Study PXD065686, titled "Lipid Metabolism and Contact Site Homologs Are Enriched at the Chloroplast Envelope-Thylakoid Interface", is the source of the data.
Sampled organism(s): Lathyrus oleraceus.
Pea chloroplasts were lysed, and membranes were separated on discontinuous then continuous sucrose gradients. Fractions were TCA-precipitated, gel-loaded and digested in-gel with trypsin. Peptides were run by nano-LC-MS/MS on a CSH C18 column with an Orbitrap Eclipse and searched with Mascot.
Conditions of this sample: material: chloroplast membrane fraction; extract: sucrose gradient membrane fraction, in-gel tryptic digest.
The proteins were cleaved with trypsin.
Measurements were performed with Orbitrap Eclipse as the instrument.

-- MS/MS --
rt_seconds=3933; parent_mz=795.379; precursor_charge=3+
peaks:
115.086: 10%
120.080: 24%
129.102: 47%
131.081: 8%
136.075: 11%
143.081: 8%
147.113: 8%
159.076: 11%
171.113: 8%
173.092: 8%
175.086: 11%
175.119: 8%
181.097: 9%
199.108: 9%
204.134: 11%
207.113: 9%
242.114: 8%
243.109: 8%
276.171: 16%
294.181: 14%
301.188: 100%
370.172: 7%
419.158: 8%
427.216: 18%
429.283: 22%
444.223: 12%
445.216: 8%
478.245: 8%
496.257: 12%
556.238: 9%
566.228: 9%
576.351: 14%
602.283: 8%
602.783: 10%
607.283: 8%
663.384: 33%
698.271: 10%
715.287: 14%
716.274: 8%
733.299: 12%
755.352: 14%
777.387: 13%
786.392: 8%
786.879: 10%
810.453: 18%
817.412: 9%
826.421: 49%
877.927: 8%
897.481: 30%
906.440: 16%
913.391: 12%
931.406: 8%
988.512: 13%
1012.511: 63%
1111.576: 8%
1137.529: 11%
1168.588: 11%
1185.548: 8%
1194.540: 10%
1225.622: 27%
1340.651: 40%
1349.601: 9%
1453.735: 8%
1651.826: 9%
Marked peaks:
| m/z | ion |
|---|---|
| 147.113 | y_1 +K |
| 204.134 | y_2 +G |
| 301.188 | y_3 +P |
| 429.283 | y_4 +K |
| 576.351 | y_5 +F |
| 663.384 | y_6 +S |
| 810.453 | y_7 +F |
| 897.481 | y_8 +S |
| 1012.511 | y_9 +D |
| 1111.576 | y_10 +V |
| 1225.622 | y_12 +GG |
| 1340.651 | y_13 +D |
| 1453.735 | y_14 +I |
| 1651.826 | y_16 +PT |
| 826.421 | y_16^2 |
| 906.440 | y_17^2 +C[+57.0215] |
| 159.076 | b_2 +TG |
| 733.299 | b_7 |
| 129.102 | y_1-H2O |
| 817.412 | y_16-H2O^2 |
| 242.114 | b_3-H2O |
| 556.238 | b_6-NH3 |
| 715.287 | b_7-H2O |
| 716.274 | b_7-NH3 |
| 913.391 | b_9-H2O |
| 131.081 | a_2 |
| 171.113 | internal PT-CO |
| 173.092 | internal TA |
| 181.097 | internal PT-H2O |
| 199.108 | internal PT |
| 243.109 | internal NQ |
| 276.171 | internal FK |
| 427.216 | internal PTID |
| 120.080 | imm. F |
Plausible peptides:
#1 TGTANQC[+57.0215]PTIDGGVDSFSFKPGK (very high, 99%)
PTMs: carbamidomethylation on C7
Molecular formula: C102H158N28O36S
Bond coverage: 16 of 22
Precursor neutral mass: 2383.115 Da
Specificity: one end was not made by the enzyme
Order taken from the database: T1-G2, T3-Q6, P8-T9